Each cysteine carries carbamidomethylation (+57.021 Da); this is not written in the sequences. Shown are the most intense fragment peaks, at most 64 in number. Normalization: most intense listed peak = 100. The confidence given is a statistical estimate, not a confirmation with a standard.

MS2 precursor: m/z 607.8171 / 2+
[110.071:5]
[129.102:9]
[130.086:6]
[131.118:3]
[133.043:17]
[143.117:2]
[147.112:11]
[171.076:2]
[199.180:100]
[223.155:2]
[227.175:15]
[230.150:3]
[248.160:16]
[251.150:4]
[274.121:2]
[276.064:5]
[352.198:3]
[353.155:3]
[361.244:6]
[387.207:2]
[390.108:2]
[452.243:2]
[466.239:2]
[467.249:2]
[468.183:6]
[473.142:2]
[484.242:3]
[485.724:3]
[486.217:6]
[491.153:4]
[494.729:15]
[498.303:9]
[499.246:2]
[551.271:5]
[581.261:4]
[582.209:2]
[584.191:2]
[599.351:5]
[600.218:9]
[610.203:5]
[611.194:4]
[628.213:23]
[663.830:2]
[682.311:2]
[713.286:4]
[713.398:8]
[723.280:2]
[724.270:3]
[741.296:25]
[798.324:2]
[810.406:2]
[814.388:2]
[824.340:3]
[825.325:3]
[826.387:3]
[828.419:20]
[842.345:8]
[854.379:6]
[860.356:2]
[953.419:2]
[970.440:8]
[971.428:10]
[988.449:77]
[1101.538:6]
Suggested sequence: LICDNTHITK
Est. probability: 0.90
Chemical formula: C51H87N15O17S; Mass error: +5.9 ppm; Share of listed intensity explained: 76%; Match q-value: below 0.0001; Observed mass: 1213.620 Da; Stretches of unproven order: none
Matched peaks: 110.07 imm(H), 129.10 y1-H2O, 130.09 y1-NH3, 133.04 imm(C(cam)), 147.11 y1, 199.18 a2, 223.16 internal HI-CO, 227.18 b2, 230.15 y2-H2O, 248.16 y2, 251.15 internal HI, 274.12 internal IC, 276.06 internal CD, 352.20 internal THI, 353.16 internal NTH, 361.24 y3, 387.21 b3, 390.11 internal CDN, 466.24 internal NTHI, 468.18 internal DNTH, 485.72 y8-H2O++, 486.22 y8-NH3++, 491.15 internal CDNT, 494.73 y8++, 498.30 y4, 551.27 y9++, 599.35 y5, 713.40 y6, 810.41 y7-H2O, 826.39 a7, 828.42 y7, 854.38 b7, 970.44 y8-H2O, 971.43 y8-NH3, 988.45 y8, 1101.54 y9

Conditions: Proteolysis was carried out with trypsin. Source instrument: Orbitrap Exploris 480.